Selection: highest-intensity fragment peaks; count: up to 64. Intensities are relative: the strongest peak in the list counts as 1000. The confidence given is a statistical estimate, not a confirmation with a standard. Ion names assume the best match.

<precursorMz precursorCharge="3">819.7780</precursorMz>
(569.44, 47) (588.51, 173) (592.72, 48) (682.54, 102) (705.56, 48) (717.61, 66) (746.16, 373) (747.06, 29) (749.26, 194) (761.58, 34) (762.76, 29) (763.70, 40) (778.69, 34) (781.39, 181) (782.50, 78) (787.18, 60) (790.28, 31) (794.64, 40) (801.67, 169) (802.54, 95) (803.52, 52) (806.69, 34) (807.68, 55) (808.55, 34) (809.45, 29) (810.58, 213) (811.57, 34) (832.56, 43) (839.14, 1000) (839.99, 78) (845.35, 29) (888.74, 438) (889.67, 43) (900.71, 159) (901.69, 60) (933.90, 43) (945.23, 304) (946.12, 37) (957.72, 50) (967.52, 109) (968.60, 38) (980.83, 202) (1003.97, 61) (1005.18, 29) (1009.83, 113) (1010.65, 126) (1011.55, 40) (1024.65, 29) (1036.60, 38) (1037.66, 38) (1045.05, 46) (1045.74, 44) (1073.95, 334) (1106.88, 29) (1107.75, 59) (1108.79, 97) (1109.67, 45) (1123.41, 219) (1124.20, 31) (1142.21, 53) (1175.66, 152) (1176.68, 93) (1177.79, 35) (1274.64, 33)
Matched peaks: 569.44 is b6+, 682.54 is b7+, 717.61 is y13++, 746.16 is y14++, 749.26 is y22+++, 801.67 is y15-H2O++, 810.58 is y15++ or a9+, 839.14 is y16++, 888.74 is y17++, 900.71 is y8+, 901.69 is y8+ 13C, 945.23 is y18++, 967.52 is b10+, 968.60 is b10+ 13C, 980.83 is y19++, 1024.65 is b11+, 1073.95 is y21++, 1108.79 is y10+, 1109.67 is y10+ 13C, 1123.41 is y22++, 1142.21 is b23++
Putative peptide: VLVGEALVGEGPEVAHIDLVMGPR
Chance of being right: 0.99
Chemical formula: C109H181N29O33S
Matched intensity: 63%
Cleavages seen: 11 of 23
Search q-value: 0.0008
Order not shown by the fragments: V1-L2, G4-E5, G9-E10, P12-V14, A15-H16, I17-P23

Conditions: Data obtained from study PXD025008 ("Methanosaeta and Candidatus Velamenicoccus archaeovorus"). Sample details: run type: fraction series; organism: Methanosaeta and Candidatus Velamenicoccus archaeovorus (enrichment culture); material: cells; medium: methanogenic medium with limonene as carbon source; fraction: gel slice 10. The peptides result from digestion with trypsin. Instrument and fragmentation method: LTQ Orbitrap Velos, CID. Low-resolution MS/MS; allow 0.5 m/z on fragment masses.